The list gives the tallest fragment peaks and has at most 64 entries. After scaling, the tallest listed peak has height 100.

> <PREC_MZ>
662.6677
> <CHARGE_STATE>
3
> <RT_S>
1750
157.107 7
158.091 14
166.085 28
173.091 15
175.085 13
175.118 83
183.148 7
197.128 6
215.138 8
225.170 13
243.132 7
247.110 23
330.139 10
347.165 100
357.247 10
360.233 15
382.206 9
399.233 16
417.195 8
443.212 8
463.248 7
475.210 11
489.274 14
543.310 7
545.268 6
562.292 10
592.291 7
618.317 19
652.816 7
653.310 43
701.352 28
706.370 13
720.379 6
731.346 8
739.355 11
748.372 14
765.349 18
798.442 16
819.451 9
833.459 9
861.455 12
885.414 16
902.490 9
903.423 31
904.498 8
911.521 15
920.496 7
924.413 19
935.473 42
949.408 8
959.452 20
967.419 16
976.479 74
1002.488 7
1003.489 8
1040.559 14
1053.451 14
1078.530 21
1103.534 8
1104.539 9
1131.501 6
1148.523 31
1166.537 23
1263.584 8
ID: TAIKEYLTVW[Oxidation]M[Oxidation]EEGKR - probable
Elemental formula: C88H140N22O28S
Theoretical neutral mass: 1984.9928 Da
Precursor error: -5.8 ppm
Backbone bonds with an ion: 11 of 15
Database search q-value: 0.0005
Protein: Candidate alpha,alpha-trehalase Glycoside hydrolase family 37 (Fjoh_1262, A5FKH1)
Organism: Flavobacterium johnsoniae
Order not shown by the fragments: T1-A2, I3-E5, G14-K15
Explained peaks: 157.107 -> y1-H2O, 158.091 -> y1-NH3, 173.091 -> b2, 175.118 -> y1, 360.233 -> y3, 475.210 -> y7-H2O²⁺, 489.274 -> y4, 543.310 -> b5, 618.317 -> y5, 701.352 -> y6-CH4SO, 706.370 -> b6, 765.349 -> y6, 819.451 -> b7, 902.490 -> b8-H2O, 903.423 -> y7-CH4SO, 920.496 -> b8, 949.408 -> y7-H2O, 967.419 -> y7, 1002.488 -> y8-CH4SO, 1003.489 -> y8-CH4SO 13C, 1103.534 -> y9-CH4SO, 1104.539 -> y9-CH4SO 13C, 1263.584 -> y10-NH3

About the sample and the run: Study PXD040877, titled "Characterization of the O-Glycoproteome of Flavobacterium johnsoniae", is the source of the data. Species of origin: Flavobacterium johnsoniae UW101. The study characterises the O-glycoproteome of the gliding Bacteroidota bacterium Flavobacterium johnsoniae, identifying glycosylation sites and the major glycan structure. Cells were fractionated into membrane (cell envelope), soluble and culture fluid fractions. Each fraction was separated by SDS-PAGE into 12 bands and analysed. Experimental condition: strain: UW101; material: soluble fraction; extract: SDS-PAGE gel bands, trypsin digest. The protein sample was treated with trypsin for digestion. Data were collected on Orbitrap Fusion Lumos.